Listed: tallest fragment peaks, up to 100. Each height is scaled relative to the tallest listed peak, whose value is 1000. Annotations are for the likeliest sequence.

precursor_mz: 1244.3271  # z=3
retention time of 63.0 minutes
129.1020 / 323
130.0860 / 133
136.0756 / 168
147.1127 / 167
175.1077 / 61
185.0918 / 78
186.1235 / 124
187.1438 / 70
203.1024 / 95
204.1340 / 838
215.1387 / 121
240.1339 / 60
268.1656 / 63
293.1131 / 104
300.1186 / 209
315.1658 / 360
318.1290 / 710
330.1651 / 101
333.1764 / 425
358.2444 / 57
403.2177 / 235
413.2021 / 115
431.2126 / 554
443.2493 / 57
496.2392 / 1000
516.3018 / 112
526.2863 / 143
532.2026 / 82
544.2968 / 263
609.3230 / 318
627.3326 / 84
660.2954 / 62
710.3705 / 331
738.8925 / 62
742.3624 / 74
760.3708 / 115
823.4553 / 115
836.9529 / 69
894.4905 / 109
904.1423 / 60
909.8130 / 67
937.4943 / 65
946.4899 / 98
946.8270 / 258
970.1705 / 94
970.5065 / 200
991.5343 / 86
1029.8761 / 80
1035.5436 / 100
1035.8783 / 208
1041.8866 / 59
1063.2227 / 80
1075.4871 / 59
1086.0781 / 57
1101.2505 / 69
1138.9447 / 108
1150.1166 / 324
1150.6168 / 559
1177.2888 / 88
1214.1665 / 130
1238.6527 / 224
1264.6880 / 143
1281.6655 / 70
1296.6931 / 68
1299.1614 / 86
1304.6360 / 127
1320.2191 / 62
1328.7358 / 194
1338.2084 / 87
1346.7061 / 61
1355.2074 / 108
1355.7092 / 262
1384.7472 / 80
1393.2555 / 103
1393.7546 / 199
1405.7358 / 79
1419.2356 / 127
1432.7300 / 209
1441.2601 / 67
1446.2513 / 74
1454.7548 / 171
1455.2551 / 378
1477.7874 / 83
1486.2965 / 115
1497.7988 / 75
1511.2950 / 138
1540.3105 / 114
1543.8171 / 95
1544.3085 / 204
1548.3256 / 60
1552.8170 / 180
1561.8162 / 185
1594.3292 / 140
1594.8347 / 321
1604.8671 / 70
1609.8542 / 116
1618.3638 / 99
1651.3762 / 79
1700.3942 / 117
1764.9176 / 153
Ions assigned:
147.1127 y1 +K
204.1340 y2 +G
333.1764 y3 +E
496.2392 y4 +Y
609.3230 y5 +I
710.3705 y6 +T
823.4553 y7 +L
894.4905 y8 +A
1561.8162 y14
1150.1166 y21²⁺
1214.1665 y22²⁺ +K
1264.6880 y23²⁺ +T
1328.7358 y24²⁺ +K
1393.2555 y25²⁺ +E
1486.2965 y26²⁺ +W
1543.8171 y27²⁺ +D
1594.3292 y28²⁺ +T
1764.9176 y31²⁺ +DLL
203.1024 b2 +TT
318.1290 b3 +D
431.2126 b4 +L
544.2968 b5 +L
760.3708 b7 +TD
1075.4871 b9 +WE
1304.6360 b11 +KT
1432.7300 b12 +K
1355.2074 b24²⁺
1419.2356 b25²⁺ +Q
1454.7548 b26²⁺ +A
1511.2950 b27²⁺ +L
1618.3638 b29²⁺ +TI
129.1020 y1-H2O
130.0860 y1-NH3
186.1235 y2-H2O
315.1658 y3-H2O
1320.2191 y24-NH3²⁺
1384.7472 y25-NH3²⁺
1477.7874 y26-NH3²⁺
185.0918 b2-H2O
300.1186 b3-H2O
413.2021 b4-H2O
526.2863 b5-H2O
627.3326 b6-H2O
742.3624 b7-H2O
1446.2513 b26-NH3²⁺
1552.8170 b28-H2O²⁺
1609.8542 b29-NH3²⁺
175.1077 a2
403.2177 a4
516.3018 a5
1238.6527 precursor-NH3³⁺
187.1438 int. LT-CO
215.1387 int. LT
293.1131 int. YE
330.1651 int. TDL
358.2444 int. KTK
443.2493 int. TDLL
532.2026 int. TDWE
136.0756 immonium Y
1150.6168 y21²⁺ 13C
1355.7092 b24²⁺ 13C
1393.7546 y25²⁺ 13C
1455.2551 b26²⁺ 13C
1544.3085 y27²⁺ 13C
1594.8347 y28²⁺ 13C
Top hit: TTDLLTDWEKTKPVTGNLRPEEALQALTIYEGK 99%
Monoisotopic mass: 3729.9465 Da
Precursor mass error: +3.5 ppm
Cleavages seen: 21 of 32
Protein: Cytoplasmic dynein 1 heavy chain 1 (DYNC1H1, Q14204)
Residues: 1254-1286
Measured neutral mass: 3729.959 Da

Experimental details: The biological material was derived from Homo sapiens. Recorded for this sample: clinical group: histologically normal; time: fetal; material: heart; extract: basic reversed-phase peptide fractionation; method: basic reversed-phase fractionation, LTQ Orbitrap Elite; fraction: 21. The enzyme used for digestion was trypsin. The method of fragmentation was HCD.